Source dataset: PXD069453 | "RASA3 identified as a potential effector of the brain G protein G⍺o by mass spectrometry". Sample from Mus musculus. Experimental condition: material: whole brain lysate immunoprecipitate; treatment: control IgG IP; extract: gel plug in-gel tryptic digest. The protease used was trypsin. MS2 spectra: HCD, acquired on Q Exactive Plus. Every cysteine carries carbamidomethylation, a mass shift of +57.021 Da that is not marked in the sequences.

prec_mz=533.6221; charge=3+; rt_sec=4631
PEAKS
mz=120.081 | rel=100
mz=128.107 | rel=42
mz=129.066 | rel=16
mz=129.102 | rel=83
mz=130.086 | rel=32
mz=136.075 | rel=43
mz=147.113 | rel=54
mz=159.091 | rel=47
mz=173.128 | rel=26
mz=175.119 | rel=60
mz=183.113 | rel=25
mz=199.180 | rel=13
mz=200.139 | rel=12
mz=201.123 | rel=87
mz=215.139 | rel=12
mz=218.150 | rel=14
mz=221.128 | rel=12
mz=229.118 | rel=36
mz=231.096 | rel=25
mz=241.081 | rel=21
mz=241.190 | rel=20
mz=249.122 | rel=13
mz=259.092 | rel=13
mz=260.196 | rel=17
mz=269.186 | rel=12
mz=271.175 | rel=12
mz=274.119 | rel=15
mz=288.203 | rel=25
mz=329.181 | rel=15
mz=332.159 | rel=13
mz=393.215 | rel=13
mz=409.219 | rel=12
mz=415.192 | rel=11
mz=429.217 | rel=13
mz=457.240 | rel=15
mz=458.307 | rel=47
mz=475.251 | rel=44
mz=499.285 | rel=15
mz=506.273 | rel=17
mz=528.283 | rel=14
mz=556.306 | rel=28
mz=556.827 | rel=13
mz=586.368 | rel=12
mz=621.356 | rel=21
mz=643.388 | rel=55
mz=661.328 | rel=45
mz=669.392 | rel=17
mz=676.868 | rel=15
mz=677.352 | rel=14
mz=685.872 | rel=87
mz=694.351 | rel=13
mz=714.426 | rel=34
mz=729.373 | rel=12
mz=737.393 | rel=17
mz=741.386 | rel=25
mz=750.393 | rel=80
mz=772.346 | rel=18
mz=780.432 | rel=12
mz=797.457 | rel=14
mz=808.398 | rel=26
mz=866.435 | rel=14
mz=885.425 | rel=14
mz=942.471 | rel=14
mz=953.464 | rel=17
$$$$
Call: VEEERELAGQGLLR 0.99
Precursor mass error: +1.3 ppm
Matched intensity: 39%
Bonds covered: 11 of 13
Source protein: Pleckstrin homology-like domain family B member 1 (Phldb1, Q6PDH0)
Stretches of unproven order: R5-E6, G11-L12
Labelled peaks: {"y1": 175.119, "y2": 288.203, "y4": 458.307, "y5": 586.368, "y6": 643.388, "y7": 714.426, "y10(2+)": 556.827, "y11(2+)": 621.356, "y12(2+)": 685.872, "y13(2+)": 750.393, "b2": 229.118, "b6": 772.346, "b7": 885.425, "y2-17": 271.175, "y12-18(2+)": 676.868, "y12-17(2+)": 677.352, "y13-18(2+)": 741.386, "a2": 201.123, "internal EER": 415.192}